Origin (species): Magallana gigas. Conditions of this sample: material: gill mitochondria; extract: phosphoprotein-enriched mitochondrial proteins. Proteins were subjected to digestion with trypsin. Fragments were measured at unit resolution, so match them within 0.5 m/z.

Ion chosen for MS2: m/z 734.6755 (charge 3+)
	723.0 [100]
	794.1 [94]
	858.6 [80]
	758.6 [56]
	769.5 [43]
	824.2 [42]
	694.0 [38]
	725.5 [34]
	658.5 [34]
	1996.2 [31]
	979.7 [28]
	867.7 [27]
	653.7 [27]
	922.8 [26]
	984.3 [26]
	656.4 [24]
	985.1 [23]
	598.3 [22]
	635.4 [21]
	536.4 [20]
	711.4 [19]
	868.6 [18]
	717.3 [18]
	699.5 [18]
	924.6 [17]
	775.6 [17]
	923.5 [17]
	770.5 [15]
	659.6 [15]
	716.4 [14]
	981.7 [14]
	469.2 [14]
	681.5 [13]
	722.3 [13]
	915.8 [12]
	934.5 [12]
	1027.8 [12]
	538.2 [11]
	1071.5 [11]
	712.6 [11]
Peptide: EDLEEISAMIHEAVTNESGK - near certain
Modifications: none | Formula: C91H148N24O37S | Calculated monoisotopic mass: 2201.0158 Da | Mass error: -5.0 ppm | Explained intensity: 48% | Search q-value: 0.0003 | Neutral mass: 2201.005 Da | Residues whose order the peaks leave open: E1-D2, I6-S7, M9-I10, A13-V14, T15-K20
Matched peaks: 469.2 [b4-H2O], 536.4 [y10++], 598.3 [b5-H2O], 635.4 [y6], 653.7 [y18+++], 658.5 [y12++], 694.0 [y13++], 699.5 [b12++], 711.4 [b6-H2O], 712.6 [b6-H2O M+1], 716.4 [y7-H2O], 717.3 [y7-NH3], 775.6 [b14-H2O++], 794.1 [y15++], 858.6 [y16++], 922.8 [y17++], 934.5 [y9], 979.7 [y18++], 1071.5 [y10]